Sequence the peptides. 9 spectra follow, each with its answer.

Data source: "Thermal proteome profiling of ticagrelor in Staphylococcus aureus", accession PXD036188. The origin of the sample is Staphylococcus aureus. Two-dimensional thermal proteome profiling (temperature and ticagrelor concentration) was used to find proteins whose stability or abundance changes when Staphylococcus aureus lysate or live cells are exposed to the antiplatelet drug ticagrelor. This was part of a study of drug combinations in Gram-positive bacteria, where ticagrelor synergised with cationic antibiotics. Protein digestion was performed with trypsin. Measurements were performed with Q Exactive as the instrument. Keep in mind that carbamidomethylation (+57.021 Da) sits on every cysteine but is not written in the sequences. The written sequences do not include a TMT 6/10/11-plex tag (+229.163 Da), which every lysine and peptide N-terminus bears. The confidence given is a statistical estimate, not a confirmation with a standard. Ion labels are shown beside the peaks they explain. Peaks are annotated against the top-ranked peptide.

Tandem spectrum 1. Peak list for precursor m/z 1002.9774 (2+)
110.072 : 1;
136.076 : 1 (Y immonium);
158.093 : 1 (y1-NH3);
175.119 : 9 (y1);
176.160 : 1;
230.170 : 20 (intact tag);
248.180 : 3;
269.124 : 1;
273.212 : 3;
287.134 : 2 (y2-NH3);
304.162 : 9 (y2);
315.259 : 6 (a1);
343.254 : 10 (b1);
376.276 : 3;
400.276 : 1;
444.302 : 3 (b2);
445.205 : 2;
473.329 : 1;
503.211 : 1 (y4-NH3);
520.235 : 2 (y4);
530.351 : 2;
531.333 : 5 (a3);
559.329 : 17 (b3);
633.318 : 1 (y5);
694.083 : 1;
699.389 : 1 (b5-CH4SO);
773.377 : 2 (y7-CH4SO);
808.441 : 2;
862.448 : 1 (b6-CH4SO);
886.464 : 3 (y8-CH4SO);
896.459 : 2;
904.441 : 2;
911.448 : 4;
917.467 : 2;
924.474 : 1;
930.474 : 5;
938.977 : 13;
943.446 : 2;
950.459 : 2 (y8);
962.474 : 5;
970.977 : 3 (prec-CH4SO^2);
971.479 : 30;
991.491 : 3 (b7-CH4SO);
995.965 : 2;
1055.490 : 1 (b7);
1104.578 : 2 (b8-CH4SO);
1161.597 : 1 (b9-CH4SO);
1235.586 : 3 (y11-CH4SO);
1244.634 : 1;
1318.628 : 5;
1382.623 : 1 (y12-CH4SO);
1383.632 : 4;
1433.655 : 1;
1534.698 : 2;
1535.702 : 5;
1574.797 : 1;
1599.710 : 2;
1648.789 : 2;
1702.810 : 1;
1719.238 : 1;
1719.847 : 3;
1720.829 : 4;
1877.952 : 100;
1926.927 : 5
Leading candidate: LTDM(ox)GYELGM(ox)ISEER (0.99)
Protein: tRNA uridine 5-carboxymethylaminomethyl modification enzyme MnmG (mnmG, P64229)
Residues: 445-459
Stretches of unproven order: M4-E7, L8-M10, S12-E13

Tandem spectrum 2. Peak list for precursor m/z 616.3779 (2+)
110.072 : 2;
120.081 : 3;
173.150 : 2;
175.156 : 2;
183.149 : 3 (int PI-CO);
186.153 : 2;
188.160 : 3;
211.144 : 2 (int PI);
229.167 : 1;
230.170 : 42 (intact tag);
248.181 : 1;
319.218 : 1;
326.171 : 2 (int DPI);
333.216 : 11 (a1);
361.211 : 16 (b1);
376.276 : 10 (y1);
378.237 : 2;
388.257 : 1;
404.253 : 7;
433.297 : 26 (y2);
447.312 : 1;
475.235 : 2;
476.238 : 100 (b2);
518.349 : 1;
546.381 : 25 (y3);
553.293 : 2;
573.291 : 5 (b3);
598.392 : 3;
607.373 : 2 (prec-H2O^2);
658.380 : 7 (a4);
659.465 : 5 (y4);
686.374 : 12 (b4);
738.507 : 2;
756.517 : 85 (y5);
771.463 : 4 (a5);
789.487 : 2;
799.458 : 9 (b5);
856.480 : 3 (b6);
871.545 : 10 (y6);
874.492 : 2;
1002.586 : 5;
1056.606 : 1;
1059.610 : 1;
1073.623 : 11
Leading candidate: MDPILGK (0.99)
Stretches of unproven order: none

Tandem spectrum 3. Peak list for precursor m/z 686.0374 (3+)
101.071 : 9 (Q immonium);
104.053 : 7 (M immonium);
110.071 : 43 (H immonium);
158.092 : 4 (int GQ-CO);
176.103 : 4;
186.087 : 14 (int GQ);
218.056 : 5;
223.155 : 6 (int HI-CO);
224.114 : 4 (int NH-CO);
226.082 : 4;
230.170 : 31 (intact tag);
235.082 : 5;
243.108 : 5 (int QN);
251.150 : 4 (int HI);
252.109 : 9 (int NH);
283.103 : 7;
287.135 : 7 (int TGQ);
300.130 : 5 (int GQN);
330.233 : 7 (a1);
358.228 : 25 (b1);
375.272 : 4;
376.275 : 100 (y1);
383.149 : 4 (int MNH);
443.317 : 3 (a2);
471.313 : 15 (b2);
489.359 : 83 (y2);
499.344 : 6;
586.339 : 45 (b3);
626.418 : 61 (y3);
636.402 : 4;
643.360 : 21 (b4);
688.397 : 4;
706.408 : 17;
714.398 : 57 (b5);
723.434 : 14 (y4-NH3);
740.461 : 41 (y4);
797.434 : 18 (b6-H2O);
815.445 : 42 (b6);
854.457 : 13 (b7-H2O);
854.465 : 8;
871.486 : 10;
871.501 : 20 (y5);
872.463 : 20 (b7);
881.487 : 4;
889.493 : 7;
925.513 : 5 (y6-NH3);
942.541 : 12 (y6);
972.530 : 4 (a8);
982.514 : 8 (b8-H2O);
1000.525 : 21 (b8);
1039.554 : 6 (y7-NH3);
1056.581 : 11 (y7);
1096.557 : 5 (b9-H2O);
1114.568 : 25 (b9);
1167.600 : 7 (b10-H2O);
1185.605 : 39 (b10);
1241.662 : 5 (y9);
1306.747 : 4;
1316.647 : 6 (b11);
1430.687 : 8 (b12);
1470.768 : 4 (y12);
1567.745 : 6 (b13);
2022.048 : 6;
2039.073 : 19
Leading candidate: QIDGATGQNAMNHIK (0.99)
Stretches of unproven order: none

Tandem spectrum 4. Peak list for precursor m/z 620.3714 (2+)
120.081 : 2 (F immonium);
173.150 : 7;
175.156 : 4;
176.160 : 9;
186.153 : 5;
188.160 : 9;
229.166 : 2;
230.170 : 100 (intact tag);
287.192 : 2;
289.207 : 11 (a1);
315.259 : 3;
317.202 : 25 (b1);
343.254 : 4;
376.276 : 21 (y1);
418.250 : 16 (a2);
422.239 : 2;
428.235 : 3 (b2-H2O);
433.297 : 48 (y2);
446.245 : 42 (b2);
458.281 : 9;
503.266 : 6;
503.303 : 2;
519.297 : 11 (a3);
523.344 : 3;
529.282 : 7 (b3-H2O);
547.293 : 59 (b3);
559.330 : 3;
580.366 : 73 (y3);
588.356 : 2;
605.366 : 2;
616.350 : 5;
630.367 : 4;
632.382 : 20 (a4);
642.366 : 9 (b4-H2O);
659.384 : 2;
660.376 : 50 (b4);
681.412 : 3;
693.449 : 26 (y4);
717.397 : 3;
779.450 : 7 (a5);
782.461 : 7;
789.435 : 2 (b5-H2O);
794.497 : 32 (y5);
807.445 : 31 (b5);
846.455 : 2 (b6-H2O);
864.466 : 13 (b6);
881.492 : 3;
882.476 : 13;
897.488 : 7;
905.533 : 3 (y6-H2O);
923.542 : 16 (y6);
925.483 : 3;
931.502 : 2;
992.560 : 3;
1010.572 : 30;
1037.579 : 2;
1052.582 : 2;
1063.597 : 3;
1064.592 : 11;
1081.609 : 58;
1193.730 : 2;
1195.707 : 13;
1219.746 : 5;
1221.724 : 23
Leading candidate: SETIFGK (0.99)
Stretches of unproven order: none

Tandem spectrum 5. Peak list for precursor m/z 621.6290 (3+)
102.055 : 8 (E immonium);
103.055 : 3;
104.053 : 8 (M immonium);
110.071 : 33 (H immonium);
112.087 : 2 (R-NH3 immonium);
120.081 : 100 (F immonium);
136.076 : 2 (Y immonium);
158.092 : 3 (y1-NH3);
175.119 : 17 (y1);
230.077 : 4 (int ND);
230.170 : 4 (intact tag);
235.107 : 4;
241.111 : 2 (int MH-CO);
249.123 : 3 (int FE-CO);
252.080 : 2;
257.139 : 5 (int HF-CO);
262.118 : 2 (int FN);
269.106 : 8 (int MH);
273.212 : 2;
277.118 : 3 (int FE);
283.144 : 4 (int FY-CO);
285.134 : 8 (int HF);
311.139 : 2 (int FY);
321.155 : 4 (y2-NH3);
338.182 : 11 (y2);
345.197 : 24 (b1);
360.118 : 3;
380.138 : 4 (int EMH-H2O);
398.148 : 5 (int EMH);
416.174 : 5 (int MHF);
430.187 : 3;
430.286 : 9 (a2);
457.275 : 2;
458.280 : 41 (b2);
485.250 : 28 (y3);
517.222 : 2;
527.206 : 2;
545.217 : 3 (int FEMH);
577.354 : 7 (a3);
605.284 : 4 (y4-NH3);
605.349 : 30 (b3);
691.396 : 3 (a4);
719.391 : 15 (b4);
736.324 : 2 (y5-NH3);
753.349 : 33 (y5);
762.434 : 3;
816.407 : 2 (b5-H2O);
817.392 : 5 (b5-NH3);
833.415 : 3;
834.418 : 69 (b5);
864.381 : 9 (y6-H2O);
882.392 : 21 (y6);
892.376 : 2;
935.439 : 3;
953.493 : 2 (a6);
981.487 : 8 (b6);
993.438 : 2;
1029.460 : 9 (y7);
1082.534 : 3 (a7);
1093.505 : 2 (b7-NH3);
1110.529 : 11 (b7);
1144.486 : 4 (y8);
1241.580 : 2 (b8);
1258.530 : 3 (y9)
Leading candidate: DLFNDFEMHFYR (0.99)
Stretches of unproven order: none

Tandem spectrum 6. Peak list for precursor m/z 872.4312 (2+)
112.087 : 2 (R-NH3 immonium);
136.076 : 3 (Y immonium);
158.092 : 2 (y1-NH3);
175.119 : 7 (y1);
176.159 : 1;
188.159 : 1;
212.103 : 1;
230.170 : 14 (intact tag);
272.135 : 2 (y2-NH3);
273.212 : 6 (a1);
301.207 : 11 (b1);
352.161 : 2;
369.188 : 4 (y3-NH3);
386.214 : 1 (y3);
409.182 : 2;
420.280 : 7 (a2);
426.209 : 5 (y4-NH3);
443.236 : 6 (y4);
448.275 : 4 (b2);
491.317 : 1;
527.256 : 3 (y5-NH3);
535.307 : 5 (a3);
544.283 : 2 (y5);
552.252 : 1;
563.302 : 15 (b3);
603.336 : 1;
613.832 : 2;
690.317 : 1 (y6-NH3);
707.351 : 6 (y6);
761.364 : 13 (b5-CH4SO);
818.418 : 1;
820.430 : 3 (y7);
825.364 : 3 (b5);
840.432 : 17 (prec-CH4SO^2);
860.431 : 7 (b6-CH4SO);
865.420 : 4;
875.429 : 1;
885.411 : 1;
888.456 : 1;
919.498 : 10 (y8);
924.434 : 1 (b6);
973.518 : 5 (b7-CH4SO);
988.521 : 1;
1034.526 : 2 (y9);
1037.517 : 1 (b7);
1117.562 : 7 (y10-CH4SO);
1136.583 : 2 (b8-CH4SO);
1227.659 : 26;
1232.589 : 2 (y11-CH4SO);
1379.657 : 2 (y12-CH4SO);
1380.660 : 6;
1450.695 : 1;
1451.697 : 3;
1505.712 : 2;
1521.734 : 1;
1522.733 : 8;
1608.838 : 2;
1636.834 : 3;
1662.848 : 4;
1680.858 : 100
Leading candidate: AFDM(ox)DVLYTGPNR (0.99)
Protein: Putative 2-hydroxyacid dehydrogenase SAV2305 (SAV2305, Q99RW8)
Residues: 166-178
Stretches of unproven order: P11-N12

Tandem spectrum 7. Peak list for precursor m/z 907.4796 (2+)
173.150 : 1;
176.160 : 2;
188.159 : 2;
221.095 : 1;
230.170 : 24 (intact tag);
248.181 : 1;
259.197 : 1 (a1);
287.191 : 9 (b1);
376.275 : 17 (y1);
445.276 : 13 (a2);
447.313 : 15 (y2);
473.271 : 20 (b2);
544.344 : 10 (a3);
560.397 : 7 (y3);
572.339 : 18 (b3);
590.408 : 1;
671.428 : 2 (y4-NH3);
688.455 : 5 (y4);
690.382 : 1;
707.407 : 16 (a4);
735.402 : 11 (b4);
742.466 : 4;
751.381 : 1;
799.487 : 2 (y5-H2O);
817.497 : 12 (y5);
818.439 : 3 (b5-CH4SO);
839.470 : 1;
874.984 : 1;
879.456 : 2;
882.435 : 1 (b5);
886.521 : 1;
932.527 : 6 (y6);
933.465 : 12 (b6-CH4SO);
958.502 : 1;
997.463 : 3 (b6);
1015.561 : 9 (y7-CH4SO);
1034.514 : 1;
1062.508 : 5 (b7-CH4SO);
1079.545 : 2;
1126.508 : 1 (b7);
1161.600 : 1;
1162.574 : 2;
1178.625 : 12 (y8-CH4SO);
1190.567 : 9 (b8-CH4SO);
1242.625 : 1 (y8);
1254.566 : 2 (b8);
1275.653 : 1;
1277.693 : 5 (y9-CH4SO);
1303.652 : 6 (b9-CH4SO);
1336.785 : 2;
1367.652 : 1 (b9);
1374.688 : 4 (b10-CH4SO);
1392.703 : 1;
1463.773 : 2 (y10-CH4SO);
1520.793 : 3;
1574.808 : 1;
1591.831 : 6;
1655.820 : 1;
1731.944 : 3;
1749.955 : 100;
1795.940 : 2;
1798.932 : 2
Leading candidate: GWVYM(ox)DEQIAK (0.99)
Stretches of unproven order: none

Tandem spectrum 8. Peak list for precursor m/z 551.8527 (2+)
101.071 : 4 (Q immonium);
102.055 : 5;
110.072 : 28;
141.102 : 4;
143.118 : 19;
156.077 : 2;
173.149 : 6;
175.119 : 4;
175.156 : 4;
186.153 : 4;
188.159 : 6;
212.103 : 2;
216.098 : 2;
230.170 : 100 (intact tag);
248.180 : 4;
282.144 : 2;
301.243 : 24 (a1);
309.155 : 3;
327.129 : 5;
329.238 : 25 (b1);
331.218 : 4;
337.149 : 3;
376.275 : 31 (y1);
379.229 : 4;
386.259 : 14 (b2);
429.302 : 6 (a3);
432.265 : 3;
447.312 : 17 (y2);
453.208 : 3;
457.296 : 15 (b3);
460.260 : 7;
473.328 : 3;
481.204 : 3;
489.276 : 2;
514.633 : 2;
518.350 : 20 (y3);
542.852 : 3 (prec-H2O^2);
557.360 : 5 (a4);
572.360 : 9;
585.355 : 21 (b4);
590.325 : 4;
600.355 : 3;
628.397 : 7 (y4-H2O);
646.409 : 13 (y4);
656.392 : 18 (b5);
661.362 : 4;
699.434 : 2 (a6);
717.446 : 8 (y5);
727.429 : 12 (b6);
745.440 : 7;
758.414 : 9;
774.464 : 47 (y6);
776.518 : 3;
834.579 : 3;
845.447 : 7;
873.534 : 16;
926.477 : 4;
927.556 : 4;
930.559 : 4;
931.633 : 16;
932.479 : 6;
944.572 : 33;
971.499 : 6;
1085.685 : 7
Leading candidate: VGAQAAK (0.99)
Stretches of unproven order: none

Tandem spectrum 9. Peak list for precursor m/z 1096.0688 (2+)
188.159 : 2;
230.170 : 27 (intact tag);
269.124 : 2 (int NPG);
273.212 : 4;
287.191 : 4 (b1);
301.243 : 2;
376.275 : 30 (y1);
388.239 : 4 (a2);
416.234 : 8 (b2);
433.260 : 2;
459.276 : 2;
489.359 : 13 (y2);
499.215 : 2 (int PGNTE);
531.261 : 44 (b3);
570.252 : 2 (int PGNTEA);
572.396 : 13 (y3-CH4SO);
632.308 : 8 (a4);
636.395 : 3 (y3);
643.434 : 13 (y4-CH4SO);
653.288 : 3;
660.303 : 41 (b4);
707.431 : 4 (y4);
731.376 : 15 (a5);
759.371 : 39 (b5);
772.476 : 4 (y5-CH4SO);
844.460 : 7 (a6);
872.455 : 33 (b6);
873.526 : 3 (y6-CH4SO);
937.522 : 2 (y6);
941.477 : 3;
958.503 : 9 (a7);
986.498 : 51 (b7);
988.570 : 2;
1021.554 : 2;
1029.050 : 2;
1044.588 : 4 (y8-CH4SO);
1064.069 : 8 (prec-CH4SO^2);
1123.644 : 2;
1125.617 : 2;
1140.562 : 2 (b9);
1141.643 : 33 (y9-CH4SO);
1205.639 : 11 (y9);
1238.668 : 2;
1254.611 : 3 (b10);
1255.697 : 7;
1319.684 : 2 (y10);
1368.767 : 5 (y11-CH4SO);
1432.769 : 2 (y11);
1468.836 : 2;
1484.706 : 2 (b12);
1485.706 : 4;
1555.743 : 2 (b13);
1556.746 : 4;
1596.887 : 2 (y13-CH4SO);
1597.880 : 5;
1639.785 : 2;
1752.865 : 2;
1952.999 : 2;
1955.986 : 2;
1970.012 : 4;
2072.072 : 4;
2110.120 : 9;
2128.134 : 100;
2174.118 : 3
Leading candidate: GEDEVLNPGNTEAM(ox)IK (0.99)
Stretches of unproven order: P8-G9, T11-E12